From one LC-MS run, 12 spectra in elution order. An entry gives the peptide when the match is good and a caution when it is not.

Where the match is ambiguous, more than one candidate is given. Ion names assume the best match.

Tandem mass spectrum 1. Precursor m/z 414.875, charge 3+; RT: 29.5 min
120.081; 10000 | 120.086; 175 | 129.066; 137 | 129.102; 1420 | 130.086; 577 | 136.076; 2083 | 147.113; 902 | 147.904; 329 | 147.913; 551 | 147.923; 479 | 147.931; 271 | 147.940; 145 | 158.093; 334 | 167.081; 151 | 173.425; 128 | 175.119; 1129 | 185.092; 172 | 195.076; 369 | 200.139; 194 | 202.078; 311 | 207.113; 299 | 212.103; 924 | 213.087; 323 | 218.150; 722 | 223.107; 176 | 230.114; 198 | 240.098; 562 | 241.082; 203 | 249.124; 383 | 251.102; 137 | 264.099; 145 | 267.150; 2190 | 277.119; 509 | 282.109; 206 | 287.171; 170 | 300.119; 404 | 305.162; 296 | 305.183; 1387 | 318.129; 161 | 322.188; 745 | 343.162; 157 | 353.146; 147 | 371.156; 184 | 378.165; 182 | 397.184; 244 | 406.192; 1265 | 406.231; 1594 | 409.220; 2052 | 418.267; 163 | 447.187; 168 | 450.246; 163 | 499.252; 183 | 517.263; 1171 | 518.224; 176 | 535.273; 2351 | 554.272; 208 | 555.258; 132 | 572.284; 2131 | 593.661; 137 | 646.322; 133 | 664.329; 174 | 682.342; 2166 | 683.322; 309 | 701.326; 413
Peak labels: no ion series assigned
Call: no confident match

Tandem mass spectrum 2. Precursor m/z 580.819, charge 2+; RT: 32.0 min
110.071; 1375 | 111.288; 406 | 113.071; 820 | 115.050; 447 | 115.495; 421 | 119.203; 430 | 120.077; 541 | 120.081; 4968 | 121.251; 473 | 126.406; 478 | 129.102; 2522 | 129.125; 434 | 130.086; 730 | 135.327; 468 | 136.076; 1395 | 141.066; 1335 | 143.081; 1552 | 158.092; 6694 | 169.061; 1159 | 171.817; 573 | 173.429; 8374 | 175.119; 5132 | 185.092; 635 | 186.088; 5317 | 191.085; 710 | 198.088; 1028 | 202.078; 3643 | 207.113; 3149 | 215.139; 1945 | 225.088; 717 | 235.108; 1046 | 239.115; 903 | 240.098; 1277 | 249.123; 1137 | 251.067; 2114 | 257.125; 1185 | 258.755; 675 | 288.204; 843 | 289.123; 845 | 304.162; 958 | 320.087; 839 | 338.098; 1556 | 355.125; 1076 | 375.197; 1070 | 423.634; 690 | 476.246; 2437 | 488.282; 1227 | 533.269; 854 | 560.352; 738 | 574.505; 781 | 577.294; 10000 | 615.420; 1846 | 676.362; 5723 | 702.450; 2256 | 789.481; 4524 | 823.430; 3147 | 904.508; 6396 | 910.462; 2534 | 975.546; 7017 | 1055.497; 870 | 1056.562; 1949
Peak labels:
175.119 → y1+
288.204 → y2+
615.420 → y5+
702.450 → y6+
789.481 → y7+
904.508 → y8+
975.546 → y9+
488.282 → y9++
186.088 → b2+
257.125 → b3+
169.061 → b2-NH3+
239.115 → b3-H2O+
240.098 → b3-NH3+
355.125 → b4-NH3+
158.092 → a2+
Call: NAADSSTLIIR
How sure: almost certain

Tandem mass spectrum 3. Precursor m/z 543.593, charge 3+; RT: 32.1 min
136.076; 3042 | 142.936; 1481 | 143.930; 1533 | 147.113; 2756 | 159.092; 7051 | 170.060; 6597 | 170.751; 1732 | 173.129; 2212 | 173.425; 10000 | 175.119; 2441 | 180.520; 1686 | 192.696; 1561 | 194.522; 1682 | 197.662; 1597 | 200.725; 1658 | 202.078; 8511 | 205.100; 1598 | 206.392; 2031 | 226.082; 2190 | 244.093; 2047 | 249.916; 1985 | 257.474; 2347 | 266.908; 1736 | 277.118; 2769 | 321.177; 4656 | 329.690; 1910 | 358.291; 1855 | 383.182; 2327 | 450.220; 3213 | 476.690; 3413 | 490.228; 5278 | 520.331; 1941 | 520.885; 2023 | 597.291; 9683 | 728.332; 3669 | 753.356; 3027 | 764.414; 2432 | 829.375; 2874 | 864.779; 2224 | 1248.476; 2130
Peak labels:
147.113 → y1+
321.177 → y3+
450.220 → y4+
597.291 → y5+
728.332 → y6+
829.375 → y7+
159.092 → W immonium
Call: WLKNEETMFESSK
How sure: almost certain

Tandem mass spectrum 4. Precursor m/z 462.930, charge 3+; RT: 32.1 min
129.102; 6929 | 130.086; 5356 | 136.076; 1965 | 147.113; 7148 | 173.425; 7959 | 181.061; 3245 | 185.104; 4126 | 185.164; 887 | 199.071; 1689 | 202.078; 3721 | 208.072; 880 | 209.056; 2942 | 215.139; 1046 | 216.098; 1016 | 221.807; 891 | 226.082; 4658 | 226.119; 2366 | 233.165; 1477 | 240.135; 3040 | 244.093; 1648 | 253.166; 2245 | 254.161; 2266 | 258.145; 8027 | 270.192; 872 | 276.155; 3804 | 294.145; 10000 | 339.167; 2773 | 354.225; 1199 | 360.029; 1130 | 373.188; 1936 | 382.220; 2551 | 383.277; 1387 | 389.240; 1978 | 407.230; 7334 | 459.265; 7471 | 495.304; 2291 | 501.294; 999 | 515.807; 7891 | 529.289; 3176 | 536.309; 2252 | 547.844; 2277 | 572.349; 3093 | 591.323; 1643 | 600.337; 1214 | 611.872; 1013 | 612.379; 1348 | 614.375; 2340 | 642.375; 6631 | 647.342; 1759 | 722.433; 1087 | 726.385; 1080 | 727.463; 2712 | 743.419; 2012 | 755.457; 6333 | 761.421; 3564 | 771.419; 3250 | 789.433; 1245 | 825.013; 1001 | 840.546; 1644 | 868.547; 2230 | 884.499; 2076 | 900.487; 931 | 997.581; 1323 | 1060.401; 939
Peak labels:
147.113 → y1+
276.155 → y2+
389.240 → y3+
536.309 → y4+
761.421 → y6+
459.265 → y7++
515.807 → y8++
572.349 → y9++
244.093 → b2+
129.102 → y1-H2O+
130.086 → y1-NH3+
258.145 → y2-H2O+
647.342 → y5-NH3+
900.487 → y7-NH3+
226.082 → b2-H2O+
339.167 → b3-H2O+
216.098 → a2+
373.188 → internal PQF
382.220 → internal RPQ
383.277 → internal LIR
495.304 → internal IRPQ
529.289 → internal RPQF
Call: ENLIRPQFIEK
How sure: almost certain

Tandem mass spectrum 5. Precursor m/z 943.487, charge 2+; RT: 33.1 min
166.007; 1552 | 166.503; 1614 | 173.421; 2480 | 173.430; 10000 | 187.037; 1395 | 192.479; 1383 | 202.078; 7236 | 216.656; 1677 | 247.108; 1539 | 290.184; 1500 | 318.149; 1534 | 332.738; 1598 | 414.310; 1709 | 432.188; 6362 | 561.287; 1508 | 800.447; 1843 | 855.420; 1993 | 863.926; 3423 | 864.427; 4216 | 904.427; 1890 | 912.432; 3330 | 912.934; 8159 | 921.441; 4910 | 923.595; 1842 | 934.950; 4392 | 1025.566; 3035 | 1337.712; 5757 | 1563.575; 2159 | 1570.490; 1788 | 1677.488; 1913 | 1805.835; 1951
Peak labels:
800.447 → y8+
1025.566 → y11+
1337.712 → y14+
432.188 → b4-H2O+
Call: NAYTVPSQPGAPEVTAVGK
How sure: about even

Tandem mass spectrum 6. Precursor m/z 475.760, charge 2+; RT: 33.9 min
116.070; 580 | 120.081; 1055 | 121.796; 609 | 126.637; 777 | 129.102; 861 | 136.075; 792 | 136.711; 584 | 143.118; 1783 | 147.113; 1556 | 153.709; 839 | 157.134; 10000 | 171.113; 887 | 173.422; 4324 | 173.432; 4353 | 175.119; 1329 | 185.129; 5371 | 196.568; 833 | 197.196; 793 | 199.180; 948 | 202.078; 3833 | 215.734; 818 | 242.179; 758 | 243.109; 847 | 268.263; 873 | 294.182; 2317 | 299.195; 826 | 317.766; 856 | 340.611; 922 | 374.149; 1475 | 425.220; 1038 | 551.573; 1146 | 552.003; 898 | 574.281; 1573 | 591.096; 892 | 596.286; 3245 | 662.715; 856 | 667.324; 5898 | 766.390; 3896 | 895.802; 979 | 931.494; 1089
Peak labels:
147.113 → y1+
294.182 → y2+
425.220 → y3+
596.286 → y5+
667.324 → y6+
766.390 → y7+
185.129 → b2+
129.102 → y1-H2O+
157.134 → a2+
143.118 → internal VA-CO
171.113 → internal VA
243.109 → internal AGN
374.149 → internal AGNM
120.081 → F immonium
Call: ALVAGNMFK
How sure: highly likely

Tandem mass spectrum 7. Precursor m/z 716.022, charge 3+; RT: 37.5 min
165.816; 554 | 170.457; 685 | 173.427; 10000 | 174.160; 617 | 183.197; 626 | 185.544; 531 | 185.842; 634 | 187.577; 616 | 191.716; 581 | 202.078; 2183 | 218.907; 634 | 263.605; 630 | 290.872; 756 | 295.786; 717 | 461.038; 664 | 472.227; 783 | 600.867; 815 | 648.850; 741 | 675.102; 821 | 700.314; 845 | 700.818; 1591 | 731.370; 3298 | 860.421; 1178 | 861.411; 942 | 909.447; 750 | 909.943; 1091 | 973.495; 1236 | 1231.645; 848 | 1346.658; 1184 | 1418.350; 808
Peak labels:
731.370 → y6+
860.421 → y7+
973.495 → y8+
1346.658 → y11+
909.447 → y16++
472.227 → internal PAMAT
909.943 → y16++ M+1
Call: IGGTPAMATMEIIEPTDRDK
How sure: highly likely

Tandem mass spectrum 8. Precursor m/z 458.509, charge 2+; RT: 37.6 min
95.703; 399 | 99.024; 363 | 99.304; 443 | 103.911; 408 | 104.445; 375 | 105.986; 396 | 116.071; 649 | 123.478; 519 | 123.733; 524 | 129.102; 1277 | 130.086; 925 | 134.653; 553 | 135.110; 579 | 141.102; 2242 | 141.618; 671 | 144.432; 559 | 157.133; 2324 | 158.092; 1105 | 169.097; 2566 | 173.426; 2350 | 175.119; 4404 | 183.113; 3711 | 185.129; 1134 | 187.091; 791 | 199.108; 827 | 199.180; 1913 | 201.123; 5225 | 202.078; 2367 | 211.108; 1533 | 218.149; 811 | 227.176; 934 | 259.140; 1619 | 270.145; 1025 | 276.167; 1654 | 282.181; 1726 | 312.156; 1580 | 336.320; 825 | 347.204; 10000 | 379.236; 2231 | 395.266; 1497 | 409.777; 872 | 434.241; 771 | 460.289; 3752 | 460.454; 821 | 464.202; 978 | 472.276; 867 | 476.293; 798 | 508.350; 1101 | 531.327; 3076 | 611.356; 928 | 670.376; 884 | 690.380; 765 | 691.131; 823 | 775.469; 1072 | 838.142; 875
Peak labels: no ion series assigned
Call: no peptide assigned

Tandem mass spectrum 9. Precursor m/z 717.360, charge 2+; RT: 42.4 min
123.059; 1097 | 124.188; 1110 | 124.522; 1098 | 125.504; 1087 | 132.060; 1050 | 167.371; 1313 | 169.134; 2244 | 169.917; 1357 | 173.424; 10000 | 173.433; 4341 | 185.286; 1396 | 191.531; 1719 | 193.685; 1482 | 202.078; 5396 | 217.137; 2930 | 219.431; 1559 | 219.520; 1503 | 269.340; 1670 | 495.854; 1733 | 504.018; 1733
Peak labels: no ion series assigned
Call: not identified

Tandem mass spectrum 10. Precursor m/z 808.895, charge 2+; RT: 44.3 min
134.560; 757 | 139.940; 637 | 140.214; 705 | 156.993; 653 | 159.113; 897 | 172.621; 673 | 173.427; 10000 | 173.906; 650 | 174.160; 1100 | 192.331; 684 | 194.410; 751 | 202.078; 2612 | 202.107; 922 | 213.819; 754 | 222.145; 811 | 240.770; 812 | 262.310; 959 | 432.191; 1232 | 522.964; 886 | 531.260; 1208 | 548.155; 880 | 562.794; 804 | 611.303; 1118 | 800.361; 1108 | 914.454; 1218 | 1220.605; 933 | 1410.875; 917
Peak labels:
914.454 → y8+
432.191 → b5+
Call: M[Oxidation]AAAAATVSSLYSTEK
How sure: about even

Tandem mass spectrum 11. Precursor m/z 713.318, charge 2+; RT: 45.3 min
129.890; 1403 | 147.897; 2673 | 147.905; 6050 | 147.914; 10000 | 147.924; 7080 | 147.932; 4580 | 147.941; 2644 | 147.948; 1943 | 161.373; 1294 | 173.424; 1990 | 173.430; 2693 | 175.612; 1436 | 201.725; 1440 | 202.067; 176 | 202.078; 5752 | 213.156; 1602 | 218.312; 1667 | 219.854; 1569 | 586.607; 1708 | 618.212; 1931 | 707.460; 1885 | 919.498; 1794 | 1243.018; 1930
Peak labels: no ion series assigned
Call: unknown

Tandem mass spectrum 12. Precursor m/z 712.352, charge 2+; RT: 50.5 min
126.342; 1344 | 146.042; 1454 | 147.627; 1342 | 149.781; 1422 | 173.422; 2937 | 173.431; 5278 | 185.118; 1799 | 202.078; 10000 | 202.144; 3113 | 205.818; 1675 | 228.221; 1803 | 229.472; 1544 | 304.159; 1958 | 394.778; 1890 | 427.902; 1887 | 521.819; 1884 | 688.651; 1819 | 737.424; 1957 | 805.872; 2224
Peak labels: no ion series assigned
Call: unknown

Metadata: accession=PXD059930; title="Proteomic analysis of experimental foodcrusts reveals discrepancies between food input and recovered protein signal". Salmon, beef fat and beetroot were mixed in 20% steps (21 mixtures), cooked repeatedly in ceramic vessels and the charred foodcrust was sampled after the 1st, 5th and 9th cooking and after 52 days of burial. Proteomics tested how well the recovered proteins reflect the food input. This deposit holds a few food reference runs and a foodcrust run. enzyme=trypsin. Acquired on Orbitrap Fusion with HCD.